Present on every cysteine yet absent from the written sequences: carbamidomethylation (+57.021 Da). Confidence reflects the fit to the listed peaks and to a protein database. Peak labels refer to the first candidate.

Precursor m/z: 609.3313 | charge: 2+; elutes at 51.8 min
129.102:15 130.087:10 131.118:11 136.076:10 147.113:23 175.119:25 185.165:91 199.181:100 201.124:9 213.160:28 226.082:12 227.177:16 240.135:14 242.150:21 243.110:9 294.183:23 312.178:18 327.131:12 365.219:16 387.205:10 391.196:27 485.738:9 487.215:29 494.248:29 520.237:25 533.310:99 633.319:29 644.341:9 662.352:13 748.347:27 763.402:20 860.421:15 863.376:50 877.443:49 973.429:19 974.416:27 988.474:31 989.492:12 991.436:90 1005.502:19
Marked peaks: y1 at 147.11; y2 at 294.18; y3 at 365.22; y5 at 533.31; y6 at 662.35; y7 at 763.40; y8 at 877.44; y9 at 1005.50; b2 at 213.16; y1-H2O at 129.10; y1-NH3 at 130.09; y6-H2O at 644.34; y8-NH3 at 860.42; y9-NH3 at 988.47; y9-H2O 2+ at 494.25; a2 at 185.17; PAA internal at 240.14; LQ internal at 242.15; QN internal at 243.11; PAAF internal at 387.21
Assignment: VLQNTEPAAFK (99%)
Molecular formula: C55H88N14O17
Protein's organism: Bombyx mori
Neutral mass: 1216.648 Da
Order not shown by the fragments: V1-L2, P7-A8
Another precursor seems to contribute: LIQDDLESER (2+, m/z 609.30): y1 at 175.12; b2 at 227.18; y3 at 391.20; y4 at 520.24; y5 at 633.32; y6 at 748.35; y7 at 863.38; y8 at 991.44

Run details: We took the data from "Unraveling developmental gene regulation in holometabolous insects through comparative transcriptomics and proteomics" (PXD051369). Origin (species): Bombyx mori. Peptides were produced with trypsin as the protease. Peptides were fragmented with HCD and the spectra were recorded on Orbitrap Exploris 480.